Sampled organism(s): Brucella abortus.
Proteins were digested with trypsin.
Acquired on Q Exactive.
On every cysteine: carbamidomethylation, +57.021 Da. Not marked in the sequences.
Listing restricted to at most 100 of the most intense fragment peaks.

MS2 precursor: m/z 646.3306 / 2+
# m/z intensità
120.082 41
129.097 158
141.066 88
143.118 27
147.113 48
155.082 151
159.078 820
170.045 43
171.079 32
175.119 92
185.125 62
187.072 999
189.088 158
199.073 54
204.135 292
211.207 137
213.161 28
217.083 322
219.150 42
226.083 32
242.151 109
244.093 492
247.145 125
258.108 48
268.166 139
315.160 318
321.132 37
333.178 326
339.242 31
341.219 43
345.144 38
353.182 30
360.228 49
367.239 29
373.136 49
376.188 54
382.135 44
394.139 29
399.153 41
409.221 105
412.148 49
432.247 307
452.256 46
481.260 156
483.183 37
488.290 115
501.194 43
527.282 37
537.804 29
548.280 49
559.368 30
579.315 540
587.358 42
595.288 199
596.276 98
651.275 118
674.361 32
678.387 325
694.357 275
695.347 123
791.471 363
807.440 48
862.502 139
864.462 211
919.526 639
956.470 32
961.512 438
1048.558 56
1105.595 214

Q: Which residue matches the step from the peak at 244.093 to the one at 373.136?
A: The gap equals 129.043 and corresponds to glutamate (E), which has a residue mass of 129.043.

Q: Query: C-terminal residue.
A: Residue: lysine (K).

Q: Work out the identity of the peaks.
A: y1 +K = 147.11 | y2 +G = 204.14 | y3 +E = 333.18 | y4 +V = 432.25 | y5 +F = 579.32 | y6 +V = 678.39 | y7 +L = 791.47 | y8 +A = 862.50 | y9 +G = 919.53 | y10 +E = 1048.56 | y11 +G = 1105.60 | b2 +DA = 187.07 | b3 +G = 244.09 | b4 +E = 373.14 | b6 +GA = 501.19 | b3-H2O = 226.08 | b5-H2O = 412.15 | b6-H2O = 483.18 | b7-H2O = 596.28 | a2 = 159.08 | a4 = 345.14 | int LV = 213.16 | int VF-CO = 219.15 | int GAL = 242.15 | int VF = 247.15 | int AGE = 258.11 | int GALV = 341.22 | int LVF = 360.23 | int FVE = 376.19 | imm. F = 120.08

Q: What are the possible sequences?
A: DAGEGALVFVEGK, probability 99%
Probable second peptide in the scan: SELPGIVADYAR (2+), giving y1 = 175.12 | b2 = 217.08 | y3 = 409.22 | y5 = 595.29 | y6 = 694.36 | y7 = 807.44 | y8 = 864.46 | y9 = 961.51